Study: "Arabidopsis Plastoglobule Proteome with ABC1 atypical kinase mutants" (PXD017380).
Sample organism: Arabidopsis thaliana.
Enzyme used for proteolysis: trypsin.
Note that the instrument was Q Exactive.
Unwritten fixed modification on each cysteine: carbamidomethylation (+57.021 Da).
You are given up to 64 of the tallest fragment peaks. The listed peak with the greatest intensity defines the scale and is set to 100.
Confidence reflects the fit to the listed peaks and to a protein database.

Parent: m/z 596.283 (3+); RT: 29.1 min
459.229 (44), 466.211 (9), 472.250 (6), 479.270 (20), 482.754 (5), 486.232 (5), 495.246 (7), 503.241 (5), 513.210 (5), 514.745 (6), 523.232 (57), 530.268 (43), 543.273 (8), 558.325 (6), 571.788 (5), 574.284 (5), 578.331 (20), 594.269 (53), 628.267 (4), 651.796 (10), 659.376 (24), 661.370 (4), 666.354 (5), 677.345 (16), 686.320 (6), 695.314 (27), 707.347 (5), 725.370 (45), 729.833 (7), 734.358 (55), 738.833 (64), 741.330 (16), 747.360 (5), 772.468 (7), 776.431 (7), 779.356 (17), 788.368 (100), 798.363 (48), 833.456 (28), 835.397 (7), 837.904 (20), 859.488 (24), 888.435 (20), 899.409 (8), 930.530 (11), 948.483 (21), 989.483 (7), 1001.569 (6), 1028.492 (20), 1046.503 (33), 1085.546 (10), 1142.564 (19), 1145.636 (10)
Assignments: y5 523.232 | y8-CH4SO 734.358 | y6 594.269 | y8 798.363 | b6 725.370 | y6-CH4SO 530.268 | b9 1046.503 | b9-H2O 1028.492 | b7 888.435 | b5 578.331 | y7-CH4SO 677.345 | y4 466.211 | y9 899.409 | b8^2 495.246 | b8 989.483 | b9-H2O^2 514.745 | b6-CH4SO 661.370
Plausible peptides:
* VIHEVM[+15.9949]YTGFAGSM[+15.9949]GR [very strong]
Molecular formula: C77H119N21O24S2 | Calculated monoisotopic mass: 1785.8178 Da | Bond coverage: 8 of 15 | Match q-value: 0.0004 | Protein match: Lectin-like protein At1g53070 (At1g53070, Q9LNN2) | Protein's organism: Arabidopsis thaliana
Likely co-fragmented peptide: IVVSSCGHDGPFGATGVK, charge 3, m/z 596.63; its peaks: y8 776.431 | y9 833.456 | y10 948.483 | y11 1085.546 | y12 1142.564